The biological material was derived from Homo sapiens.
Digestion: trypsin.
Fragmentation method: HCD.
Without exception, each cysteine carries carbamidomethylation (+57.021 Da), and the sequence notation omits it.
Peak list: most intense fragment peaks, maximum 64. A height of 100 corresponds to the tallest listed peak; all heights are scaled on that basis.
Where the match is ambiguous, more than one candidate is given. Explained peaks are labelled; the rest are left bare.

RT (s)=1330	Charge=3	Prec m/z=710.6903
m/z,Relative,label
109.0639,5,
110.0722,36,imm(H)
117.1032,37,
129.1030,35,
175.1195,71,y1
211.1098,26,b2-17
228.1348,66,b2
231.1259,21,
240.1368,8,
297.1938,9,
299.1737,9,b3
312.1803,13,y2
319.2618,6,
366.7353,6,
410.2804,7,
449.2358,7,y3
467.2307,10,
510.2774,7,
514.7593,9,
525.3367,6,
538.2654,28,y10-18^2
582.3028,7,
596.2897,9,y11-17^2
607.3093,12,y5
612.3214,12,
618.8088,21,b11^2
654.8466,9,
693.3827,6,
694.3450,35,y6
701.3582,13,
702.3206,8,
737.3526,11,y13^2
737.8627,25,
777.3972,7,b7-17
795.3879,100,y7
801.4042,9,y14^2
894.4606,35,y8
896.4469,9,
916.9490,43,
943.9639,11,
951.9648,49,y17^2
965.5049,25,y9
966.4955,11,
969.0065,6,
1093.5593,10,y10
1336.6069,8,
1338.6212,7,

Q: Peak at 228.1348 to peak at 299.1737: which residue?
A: The two peaks differ by 71.0389; this matches alanine (A), residue mass 71.0371.

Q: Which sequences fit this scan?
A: VQATEKHQDQAVTSSAHHR (prob. 0.99)

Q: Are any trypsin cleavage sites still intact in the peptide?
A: The enzyme failed to cut after K6, giving a count of 1.

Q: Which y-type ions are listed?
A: y1, y2, y3, y5, y6, y7, y8, y9, y10, y13, y14 and y17.